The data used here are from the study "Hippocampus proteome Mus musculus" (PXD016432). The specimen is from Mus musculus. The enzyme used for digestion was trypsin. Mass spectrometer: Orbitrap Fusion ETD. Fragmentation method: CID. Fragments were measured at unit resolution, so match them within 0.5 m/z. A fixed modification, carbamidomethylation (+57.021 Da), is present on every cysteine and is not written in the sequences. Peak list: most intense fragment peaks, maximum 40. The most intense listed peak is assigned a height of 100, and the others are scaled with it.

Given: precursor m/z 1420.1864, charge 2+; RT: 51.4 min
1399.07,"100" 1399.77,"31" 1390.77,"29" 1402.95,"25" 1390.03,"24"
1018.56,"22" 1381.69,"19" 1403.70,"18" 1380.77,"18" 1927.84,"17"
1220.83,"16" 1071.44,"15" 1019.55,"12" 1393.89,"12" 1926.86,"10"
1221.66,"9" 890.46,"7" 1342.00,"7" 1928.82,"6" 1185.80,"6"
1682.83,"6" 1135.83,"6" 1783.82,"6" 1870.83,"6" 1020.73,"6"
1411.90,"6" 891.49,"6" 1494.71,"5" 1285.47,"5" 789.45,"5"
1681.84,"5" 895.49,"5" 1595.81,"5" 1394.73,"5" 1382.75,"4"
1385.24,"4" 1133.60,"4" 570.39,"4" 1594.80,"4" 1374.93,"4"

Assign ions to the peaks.
789.45 [y7]; 890.46 [y8]; 1018.56 [y9]; 1133.60 [y10]; 1380.77 [y12]; 1594.80 [y14]; 1681.84 [y15]; 1926.86 [y18]; 1071.44 [y20^2+]; 1135.83 [y21^2+]; 1285.47 [y24^2+]; 1342.00 [y25^2+]; 570.39 [b5]; 895.49 [b8-18]; 1220.83 [y23^2+ or y11]; 1019.55 [y9 M+1]; 1381.69 [y12 M+1]; 1595.81 [y14 M+1]; 1682.83 [y15 M+1]

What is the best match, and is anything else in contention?
1. [Carbamyl]-NLEAVETLGSTSTICSDKTGTLTQNR, 85%

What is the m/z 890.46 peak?
m/z 890.46: y8, the last 8 residues (TGTLTQNR), charge 1+.

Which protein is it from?
Sodium/potassium-transporting ATPase subunit alpha-1 (Atp1a1, Q8VDN2), residues 360 to 385; the same sequence is also encoded elsewhere (other genes: 3).